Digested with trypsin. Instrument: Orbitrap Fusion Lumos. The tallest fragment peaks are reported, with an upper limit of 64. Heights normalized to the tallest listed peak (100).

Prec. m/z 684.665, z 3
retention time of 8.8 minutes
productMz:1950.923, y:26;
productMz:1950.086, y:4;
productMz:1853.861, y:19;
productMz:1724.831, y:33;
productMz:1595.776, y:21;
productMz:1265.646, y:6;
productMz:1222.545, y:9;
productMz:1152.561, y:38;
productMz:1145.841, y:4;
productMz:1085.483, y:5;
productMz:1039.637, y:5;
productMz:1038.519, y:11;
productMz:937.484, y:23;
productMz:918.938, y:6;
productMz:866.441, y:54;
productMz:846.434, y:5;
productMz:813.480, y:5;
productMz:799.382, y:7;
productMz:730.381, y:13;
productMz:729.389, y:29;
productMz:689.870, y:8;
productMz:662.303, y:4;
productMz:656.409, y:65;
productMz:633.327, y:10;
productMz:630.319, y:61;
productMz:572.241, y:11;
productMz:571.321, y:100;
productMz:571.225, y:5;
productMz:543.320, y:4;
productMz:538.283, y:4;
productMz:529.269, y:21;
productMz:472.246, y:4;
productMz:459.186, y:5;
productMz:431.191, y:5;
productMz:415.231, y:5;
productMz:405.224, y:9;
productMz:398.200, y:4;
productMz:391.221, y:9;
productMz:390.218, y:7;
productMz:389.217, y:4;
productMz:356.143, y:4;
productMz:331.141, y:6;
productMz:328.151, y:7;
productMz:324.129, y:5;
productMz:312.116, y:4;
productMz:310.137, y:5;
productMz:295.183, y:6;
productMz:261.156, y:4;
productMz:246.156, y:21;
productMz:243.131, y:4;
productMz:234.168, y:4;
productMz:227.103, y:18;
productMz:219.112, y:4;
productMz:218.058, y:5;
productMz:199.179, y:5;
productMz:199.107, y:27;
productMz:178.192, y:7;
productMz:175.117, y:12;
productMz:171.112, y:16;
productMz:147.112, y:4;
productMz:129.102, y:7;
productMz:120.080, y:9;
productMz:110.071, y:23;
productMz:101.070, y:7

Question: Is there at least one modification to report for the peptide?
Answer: Reportable modification: yes; carbamidomethylation on C6.

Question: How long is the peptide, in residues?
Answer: A total of 19 residues.

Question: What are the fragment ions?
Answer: 175.117 y(1) +R, 246.156 y(2) +A, 472.246 y(4) +PE, 529.269 y(5) +G, 630.319 y(6) +T, 729.389 y(7) +V, 866.441 y(8) +H, 937.484 y(9) +A, 1038.519 y(10) +T, 1152.561 y(11) +N, 1265.646 y(12) +L, 633.327 y(12)^2, 689.870 y(13)^2 +L, 1595.776 y(15) +GC[Carbamidomethyl], 1724.831 y(16) +E, 1853.861 y(17) +E, 1950.923 y(18) +P, 199.107 b(2) +TP, 328.151 b(3) +E, 662.303 b(12)^2, 918.938 y(17)-17^2, 310.137 b(3)-18, 171.112 a(2), 218.058 internal-GC[Carbamidomethyl], 227.103 internal-PE, 331.141 internal-GC[Carbamidomethyl]L, 356.143 internal-PEE, 110.071 immonium H

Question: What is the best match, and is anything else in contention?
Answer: TPEEGC[Carbamidomethyl]LLNTAHVTGPEAR
Reliability: firm, 99%

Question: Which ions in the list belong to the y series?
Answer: y1, y2, y4, y5, y6, y7, y8, y9, y10, y11, y12, y13, y15, y16, y17 and y18.

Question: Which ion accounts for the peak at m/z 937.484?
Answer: The identity of the m/z 937.484 peak is y(9): the last 9 residues (AHVTGPEAR), charge 1+.